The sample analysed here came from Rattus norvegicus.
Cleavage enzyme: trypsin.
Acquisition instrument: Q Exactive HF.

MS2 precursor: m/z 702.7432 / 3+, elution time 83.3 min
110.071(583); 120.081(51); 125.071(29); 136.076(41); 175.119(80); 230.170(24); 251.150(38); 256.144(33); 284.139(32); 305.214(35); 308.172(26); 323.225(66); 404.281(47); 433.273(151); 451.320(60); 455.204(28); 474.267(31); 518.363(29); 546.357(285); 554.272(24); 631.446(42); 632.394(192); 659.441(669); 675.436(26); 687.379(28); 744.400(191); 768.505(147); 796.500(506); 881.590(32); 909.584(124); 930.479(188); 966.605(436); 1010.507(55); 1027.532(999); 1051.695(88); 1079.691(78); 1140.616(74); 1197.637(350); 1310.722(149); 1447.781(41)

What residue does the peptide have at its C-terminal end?
Arginine, i.e. R.

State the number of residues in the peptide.
16 residues in total.

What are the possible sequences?
1. (+304.21)-QILHLGLPWGNVAVER - 99%

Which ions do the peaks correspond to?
{"y1 +R": 175.119, "y4 +AVE": 474.267, "y6 +NV": 687.379, "y7 +G": 744.400, "y8 +W": 930.479, "y9 +P": 1027.532, "y10 +L": 1140.616, "y11 +G": 1197.637, "y12 +L": 1310.722, "y13 +H": 1447.781, "b1 +(+304.21)-Q": 433.273, "b2 +I": 546.357, "b3 +L": 659.441, "b4 +H": 796.500, "b5 +L": 909.584, "b6 +G": 966.605, "b7 +L": 1079.691, "y9-17": 1010.507, "a2": 518.363, "a3": 631.446, "a4": 768.505, "a5": 881.590, "a7": 1051.695, "LH internal": 251.150, "PW-28 internal": 256.144, "PW internal": 284.139, "HLG internal": 308.172, "PWGN internal": 455.204, "PWGNV internal": 554.272, "immonium H": 110.071, "cleaved tag": 305.214}

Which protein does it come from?
Ribosomal protein S6 kinase related (Bltp2, F1LSX1), residues 1060 to 1075 (not unique: other genes encoding it, 1).